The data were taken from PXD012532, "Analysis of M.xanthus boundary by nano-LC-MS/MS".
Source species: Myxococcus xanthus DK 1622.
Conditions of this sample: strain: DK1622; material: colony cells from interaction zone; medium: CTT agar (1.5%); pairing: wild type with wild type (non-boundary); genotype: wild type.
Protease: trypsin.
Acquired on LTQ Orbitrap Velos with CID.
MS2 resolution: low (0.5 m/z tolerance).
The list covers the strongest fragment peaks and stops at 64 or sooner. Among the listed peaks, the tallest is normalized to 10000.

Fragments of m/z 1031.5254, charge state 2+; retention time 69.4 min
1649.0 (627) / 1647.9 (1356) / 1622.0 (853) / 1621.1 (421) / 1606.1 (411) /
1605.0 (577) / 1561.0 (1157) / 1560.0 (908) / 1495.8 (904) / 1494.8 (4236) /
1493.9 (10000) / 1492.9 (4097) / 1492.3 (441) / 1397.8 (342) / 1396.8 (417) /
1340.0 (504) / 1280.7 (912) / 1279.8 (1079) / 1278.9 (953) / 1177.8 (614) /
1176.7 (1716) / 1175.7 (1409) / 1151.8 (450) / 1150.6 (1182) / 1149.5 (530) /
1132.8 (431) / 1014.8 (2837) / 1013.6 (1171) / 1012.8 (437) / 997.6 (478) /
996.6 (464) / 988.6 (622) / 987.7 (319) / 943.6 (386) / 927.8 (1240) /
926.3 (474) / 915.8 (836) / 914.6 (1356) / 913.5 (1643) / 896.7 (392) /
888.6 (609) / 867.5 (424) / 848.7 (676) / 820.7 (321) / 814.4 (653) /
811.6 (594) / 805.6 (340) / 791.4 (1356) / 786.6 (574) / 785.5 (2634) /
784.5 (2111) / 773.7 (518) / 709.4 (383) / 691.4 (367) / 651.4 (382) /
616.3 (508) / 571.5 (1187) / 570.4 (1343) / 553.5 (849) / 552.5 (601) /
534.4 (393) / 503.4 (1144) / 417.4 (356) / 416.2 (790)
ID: VLTQQPGYYVEPALSPDGK (0.99)
Modified residues: none
Calculated monoisotopic mass: 2061.0419 Da
Precursor mass error: -2.7 ppm
Bond coverage: 8 of 18
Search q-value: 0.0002
Precursor neutral mass: 2061.036 Da
Residues the ladder does not order: V1-Q5, P6-Y8, P12-A13, P16-K19
Peak labels: 416.2 -> y4, 503.4 -> y5, 552.5 -> b5-H2O, 553.5 -> b5-NH3, 570.4 -> b5, 616.3 -> y6, 784.5 -> y8, 913.5 -> y9, 1012.8 -> y10, 1132.8 -> b10-NH3, 1175.7 -> y11, 1278.9 -> b11, 1492.9 -> y14, 1560.0 -> b14